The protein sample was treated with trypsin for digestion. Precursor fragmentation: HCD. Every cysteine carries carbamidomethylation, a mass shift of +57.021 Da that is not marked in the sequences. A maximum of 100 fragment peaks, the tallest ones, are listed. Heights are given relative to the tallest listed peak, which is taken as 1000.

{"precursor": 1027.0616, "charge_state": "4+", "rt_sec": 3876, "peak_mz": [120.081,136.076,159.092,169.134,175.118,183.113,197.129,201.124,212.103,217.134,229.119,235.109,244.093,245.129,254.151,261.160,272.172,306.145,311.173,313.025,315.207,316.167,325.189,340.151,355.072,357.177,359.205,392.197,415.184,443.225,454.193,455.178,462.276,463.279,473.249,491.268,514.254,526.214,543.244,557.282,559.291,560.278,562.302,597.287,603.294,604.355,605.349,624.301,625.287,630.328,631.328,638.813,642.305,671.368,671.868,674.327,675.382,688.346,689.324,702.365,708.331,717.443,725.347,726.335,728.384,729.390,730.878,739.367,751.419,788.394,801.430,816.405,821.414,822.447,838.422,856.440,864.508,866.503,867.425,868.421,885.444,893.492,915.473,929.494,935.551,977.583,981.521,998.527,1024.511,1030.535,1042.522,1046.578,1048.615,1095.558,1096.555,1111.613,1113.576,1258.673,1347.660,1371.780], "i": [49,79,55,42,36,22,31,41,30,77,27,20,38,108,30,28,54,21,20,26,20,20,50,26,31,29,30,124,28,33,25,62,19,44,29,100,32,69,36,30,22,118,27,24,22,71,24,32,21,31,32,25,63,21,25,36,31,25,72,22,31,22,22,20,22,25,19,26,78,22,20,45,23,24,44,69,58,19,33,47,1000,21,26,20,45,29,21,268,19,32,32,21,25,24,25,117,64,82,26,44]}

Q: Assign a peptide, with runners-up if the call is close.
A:
- QDLDAVTLWAYALGATVLISAAPFFVLFLIPVESNSPR	high

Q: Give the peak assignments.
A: y1 (175.118); y2 (272.172); y3 (359.205); y4 (473.249); y5 (560.278); y6 (689.324); y7 (788.394); y8 (885.444); y8^2 (443.225); y9 (998.527); y10 (1111.613); y11 (1258.673); y12 (1371.780); b2 (244.093); b3 (357.177); b5 (543.244); b6 (642.305); b8 (856.440); b9 (1042.522); b12 (1347.660); y8-H2O (867.425); y8-NH3 (868.421); b3-NH3 (340.151); b4-H2O (454.193); b4-NH3 (455.178); b5-NH3 (526.214); b6-H2O (624.301); b6-NH3 (625.287); b7-H2O (725.347); b7-NH3 (726.335); b8-H2O (838.422); b9-H2O (1024.511); b10-H2O (1095.558); internal-PV-CO (169.134); internal-VT-H2O (183.113); internal-PV (197.129); internal-VT (201.124); internal-PF-CO (217.134); internal-DL (229.119); internal-AY (235.109); internal-PF (245.129); internal-LF (261.160); internal-AYA (306.145); internal-APF (316.167); internal-PFF (392.197); internal-DLDA (415.184); internal-PFFV (491.268); internal-PFFVLF (751.419); imm. F (120.081); imm. Y (136.076); imm. W (159.092); b10-H2O isotope (1096.555)

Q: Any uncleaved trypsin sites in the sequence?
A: No.

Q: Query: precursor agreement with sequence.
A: The calculated m/z is 1027.0567, so the error is +4.8 ppm.